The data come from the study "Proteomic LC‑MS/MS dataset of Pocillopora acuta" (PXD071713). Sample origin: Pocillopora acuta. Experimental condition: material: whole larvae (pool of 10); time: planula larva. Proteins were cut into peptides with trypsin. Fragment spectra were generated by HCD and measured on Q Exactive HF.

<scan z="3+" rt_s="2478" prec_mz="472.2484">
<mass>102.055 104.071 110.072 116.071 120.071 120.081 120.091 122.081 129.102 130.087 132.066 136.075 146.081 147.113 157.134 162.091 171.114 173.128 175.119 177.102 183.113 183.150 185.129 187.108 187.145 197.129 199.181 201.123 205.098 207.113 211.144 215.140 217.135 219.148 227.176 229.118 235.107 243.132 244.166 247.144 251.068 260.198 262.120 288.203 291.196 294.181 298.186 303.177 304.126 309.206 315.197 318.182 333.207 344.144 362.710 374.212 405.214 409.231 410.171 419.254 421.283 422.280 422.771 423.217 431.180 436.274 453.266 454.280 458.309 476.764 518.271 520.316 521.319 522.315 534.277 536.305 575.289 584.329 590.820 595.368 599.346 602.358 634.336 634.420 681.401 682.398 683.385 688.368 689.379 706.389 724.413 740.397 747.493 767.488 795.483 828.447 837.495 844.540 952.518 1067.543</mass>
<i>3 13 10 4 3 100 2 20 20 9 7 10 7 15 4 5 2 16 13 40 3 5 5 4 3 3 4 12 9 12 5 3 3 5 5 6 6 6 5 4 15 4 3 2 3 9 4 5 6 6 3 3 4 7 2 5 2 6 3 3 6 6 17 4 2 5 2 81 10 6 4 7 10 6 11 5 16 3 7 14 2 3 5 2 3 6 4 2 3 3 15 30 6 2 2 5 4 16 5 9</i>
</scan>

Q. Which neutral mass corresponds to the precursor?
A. (m/z − 1.00728) × 3 = 1413.723 Da.

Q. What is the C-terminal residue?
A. Arginine (R).

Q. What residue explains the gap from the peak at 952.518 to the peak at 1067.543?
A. The match is aspartate (D): gap 115.025, residue mass 115.027.

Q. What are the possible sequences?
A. FSLDDIEHGILR 0.99

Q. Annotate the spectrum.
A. 175.119 = y1+ | 288.203 = y2+ | 458.309 = y4+ | 595.368 = y5+ | 298.186 = y5++ | 724.413 = y6+ | 362.710 = y6++ | 837.495 = y7+ | 419.254 = y7++ | 952.518 = y8+ | 476.764 = y8++ | 1067.543 = y9+ | 534.277 = y9++ | 590.820 = y10++ | 634.336 = y11++ | 235.107 = b2+ | 207.113 = a2+ | 344.144 = internal-LDD | 431.180 = internal-SLDD | 102.055 = immonium E | 110.072 = immonium H | 120.081 = immonium F

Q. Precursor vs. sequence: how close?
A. The error is -1.3 ppm, given a calculated m/z of 472.2490.

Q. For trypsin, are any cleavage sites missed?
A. Zero.

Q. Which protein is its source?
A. DUF547 domain-containing protein (pdam_00003177, A0A3M6UAW3, Pocillopora damicornis), residues 29 to 40.